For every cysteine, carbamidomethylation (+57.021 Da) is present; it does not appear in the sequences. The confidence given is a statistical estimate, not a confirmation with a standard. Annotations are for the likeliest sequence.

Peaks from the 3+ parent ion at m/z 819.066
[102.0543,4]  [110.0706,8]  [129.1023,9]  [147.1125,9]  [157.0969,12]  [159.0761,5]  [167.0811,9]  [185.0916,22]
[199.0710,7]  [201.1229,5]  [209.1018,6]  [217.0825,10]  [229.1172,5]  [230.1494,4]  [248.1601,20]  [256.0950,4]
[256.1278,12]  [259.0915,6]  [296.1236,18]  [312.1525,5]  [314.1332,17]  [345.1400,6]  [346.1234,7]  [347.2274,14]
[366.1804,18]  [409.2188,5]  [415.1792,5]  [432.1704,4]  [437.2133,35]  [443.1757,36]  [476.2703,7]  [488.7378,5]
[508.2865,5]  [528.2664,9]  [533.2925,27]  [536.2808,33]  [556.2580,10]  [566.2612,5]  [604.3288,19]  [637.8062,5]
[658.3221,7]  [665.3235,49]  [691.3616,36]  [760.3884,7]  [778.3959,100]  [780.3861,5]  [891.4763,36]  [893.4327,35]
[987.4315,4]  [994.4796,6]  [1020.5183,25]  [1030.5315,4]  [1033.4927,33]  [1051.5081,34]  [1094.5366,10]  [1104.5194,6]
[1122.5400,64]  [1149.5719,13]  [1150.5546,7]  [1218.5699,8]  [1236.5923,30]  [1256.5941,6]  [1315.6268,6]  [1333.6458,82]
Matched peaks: 147.1125 [y1]; 248.1601 [y2]; 347.2274 [y3]; 476.2703 [y4]; 533.2925 [y5]; 604.3288 [y6]; 691.3616 [y7]; 891.4763 [y9]; 1020.5183 [y10]; 1236.5923 [y12]; 1333.6458 [y13]; 229.1172 [b2]; 366.1804 [b3]; 437.2133 [b4]; 536.2808 [b5]; 665.3235 [b6]; 893.4327 [b8]; 994.4796 [b9]; 1051.5081 [b10]; 1122.5400 [b11]; 1104.5194 [b22(2+)]; 129.1023 [y1-H2O]; 230.1494 [y2-H2O]; 1315.6268 [y13-H2O]; 658.3221 [y13-H2O(2+)]; 488.7378 [b9-H2O(2+)]; 1033.4927 [b10-H2O]; 201.1229 [a2]; 409.2188 [a4]; 508.2865 [a5]; 157.0969 [PS-CO internal]; 159.0761 [TG internal]; 167.0811 [PS-H2O internal]; 185.0916 [PS internal]; 199.0710 [DT-H2O internal]; 209.1018 [HA internal]; 217.0825 [DT internal]; 256.1278 [APS internal]; 259.0915 [EE internal]; 296.1236 [PSE-H2O internal]; 314.1332 [PSE internal]; 345.1400 [DTGA internal]; 346.1234 [SEE internal]; 443.1757 [PSEE internal]; 556.2580 [PSEEL internal]; 102.0543 [imm E]; 110.0706 [imm H]
Rank 1: VEHAVELDTGAPSEELSSAGEVTK
Assignment confidence: near certain
Modified residues: none
Elemental formula: C103H167N27O42
Observed mass: 2454.176 Da

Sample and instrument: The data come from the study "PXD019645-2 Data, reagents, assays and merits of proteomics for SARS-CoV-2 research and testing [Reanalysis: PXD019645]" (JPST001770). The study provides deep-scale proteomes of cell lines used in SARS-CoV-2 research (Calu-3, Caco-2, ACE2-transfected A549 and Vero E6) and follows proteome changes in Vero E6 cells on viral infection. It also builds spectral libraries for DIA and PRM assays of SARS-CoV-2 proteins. Enzymatic digestion was performed using trypsin. MS used: Orbitrap Fusion Lumos.